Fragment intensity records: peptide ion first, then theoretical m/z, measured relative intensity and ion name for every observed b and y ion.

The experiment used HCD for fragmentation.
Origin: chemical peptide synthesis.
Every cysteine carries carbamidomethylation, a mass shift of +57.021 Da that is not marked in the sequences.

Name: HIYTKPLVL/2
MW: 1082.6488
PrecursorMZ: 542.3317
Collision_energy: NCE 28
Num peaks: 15
132.102 16 y1
231.170 15 y2
251.150 100 b2
370.708 7 b6 2+
414.214 13 b3
427.250 36 b7 2+
441.307 35 y4
476.784 65 b8 2+
515.261 11 b4
569.402 11 y5
643.356 18 b5
670.450 11 y6
833.513 90 y7
853.493 15 b7
946.597 24 y8

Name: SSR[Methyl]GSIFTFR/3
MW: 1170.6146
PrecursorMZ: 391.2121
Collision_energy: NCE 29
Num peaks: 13
175.119 24 y1
245.124 3 b5 2+
285.655 3 y4 2+
322.187 31 y2
345.188 2 b3
402.210 3 b4
423.235 100 y3
489.242 40 b5
542.799 3 y9 2+
570.303 77 y4
602.326 48 b6
683.388 5 y5
749.394 2 b7

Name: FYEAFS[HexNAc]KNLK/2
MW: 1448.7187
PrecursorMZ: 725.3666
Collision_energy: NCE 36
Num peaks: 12
147.113 21 y1
260.197 12 y2
311.139 100 b2
374.240 56 y3
440.182 61 b3
502.335 50 y4
511.219 60 b4
658.287 14 b5
792.446 2 y5
939.515 2 y6
1010.552 5 y7
1139.594 4 y8

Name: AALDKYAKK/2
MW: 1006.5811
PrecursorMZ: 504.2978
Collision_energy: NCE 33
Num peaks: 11
143.081 28 b2
147.113 100 y1
371.193 19 b4
433.261 63 y7 2+
468.779 34 y8 2+
509.308 17 y4
637.403 22 y5
662.351 20 b6
733.388 16 b7
752.430 63 y6
865.514 44 y7

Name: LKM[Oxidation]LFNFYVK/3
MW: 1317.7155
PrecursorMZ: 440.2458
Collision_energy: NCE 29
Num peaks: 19
147.113 60 y1
195.114 2 b3 2+
205.126 2 y3 2+
242.186 17 b2
246.181 61 y2
278.660 15 y4 2+
382.212 6 b6 2+
389.222 24 b3
409.245 86 y3
502.306 42 b4
556.313 94 y4
603.323 40 y9 2+
649.374 18 b5
670.356 100 y5
763.417 13 b6
817.424 15 y6
910.486 7 b7
930.508 7 y7
1077.544 4 y8

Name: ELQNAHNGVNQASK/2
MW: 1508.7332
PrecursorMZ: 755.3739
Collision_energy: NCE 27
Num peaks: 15
234.145 50 y2
305.182 50 y3
547.283 50 y5
556.273 50 b5
570.281 25 y11 2+
634.311 75 y12 2+
690.853 50 y13 2+
693.331 50 b6
703.373 50 y7
817.416 75 y8
954.475 100 y9
963.464 25 b9
1025.512 50 y10
1139.555 50 y11
1276.603 25 b12

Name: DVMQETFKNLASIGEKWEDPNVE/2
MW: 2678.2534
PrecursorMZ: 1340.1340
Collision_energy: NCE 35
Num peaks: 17
148.060 7 y1
215.103 67 b2
247.129 12 y2
346.143 38 b3
361.172 12 y3
458.225 100 y4
474.202 25 b4
573.251 13 y5
603.244 29 b5
704.292 25 b6
851.360 9 b7
888.373 6 y7
1016.468 22 y8
1093.498 17 b9
1111.525 6 b19 2+
1202.532 10 y10
1206.582 7 b10

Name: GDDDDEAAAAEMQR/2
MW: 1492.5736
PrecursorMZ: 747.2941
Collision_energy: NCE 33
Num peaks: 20
173.056 14 b2
175.119 17 y1
288.083 15 b3
303.178 9 y2
403.110 11 b4
434.218 26 y3
518.137 8 b5
563.261 31 y4
634.298 56 y5
647.179 4 b6
705.335 89 y6
718.216 5 b7
776.372 100 y7
789.253 3 b8
847.409 82 y8
860.290 1 b9
976.452 29 y9
1091.479 18 y10
1206.505 7 y11
1321.532 2 y12

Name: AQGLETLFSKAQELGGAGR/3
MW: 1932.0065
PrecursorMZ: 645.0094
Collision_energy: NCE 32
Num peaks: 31
175.119 3 y1
200.103 53 b2
232.140 4 y2
257.124 42 b3
303.178 1 y3
360.199 8 y4
370.208 6 b4
417.220 42 y5
493.773 12 y10 2+
499.251 3 b5
530.305 29 y6
537.289 21 y11 2+
538.293 5 b10 2+
600.299 2 b6
610.823 35 y12 2+
659.347 28 y7
667.365 23 y13 2+
713.383 2 b7
717.889 43 y14 2+
782.410 47 y15 2+
787.406 28 y8
838.952 12 y16 2+
858.443 69 y9
860.451 5 b8
867.463 100 y17 2+
986.538 17 y10
1073.570 32 y11
1075.578 7 b10
1220.638 23 y12
1333.722 5 y13
1434.770 2 y14

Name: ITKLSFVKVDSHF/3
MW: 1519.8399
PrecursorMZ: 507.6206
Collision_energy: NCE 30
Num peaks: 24
166.086 17 y1
215.139 27 b2
303.145 13 y2
343.234 11 b3
366.687 11 y6 2+
390.177 30 y3
416.222 3 y7 2+
456.318 4 b4
489.756 8 y8 2+
505.204 20 y4
533.272 16 y9 2+
566.342 5 b10 2+
589.814 56 y10 2+
604.273 38 y5
653.861 89 y11 2+
678.388 5 b12 2+
690.419 10 b6
704.385 100 y12 2+
732.367 30 y6
789.487 8 b7
831.436 10 y7
978.504 7 y8
1065.536 17 y9
1178.620 13 y10

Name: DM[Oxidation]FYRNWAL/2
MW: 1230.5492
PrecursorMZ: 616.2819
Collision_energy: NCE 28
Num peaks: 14
132.102 43 y1
203.139 37 y2
263.070 60 b2
410.138 13 b3
422.176 10 b6 2+
515.216 40 b7 2+
550.735 16 b8 2+
659.362 19 y5
729.302 15 b5
822.426 35 y6
843.345 60 b6
969.494 100 y7
1029.425 60 b7
1100.462 35 b8

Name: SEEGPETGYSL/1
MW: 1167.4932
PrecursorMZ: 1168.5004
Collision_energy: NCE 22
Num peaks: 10
403.146 1 b4
540.266 7 y5
629.241 20 b6
730.289 39 b7
766.362 30 y7
787.310 24 b8
823.383 38 y8
950.374 100 b9
952.426 33 y9
1037.406 50 b10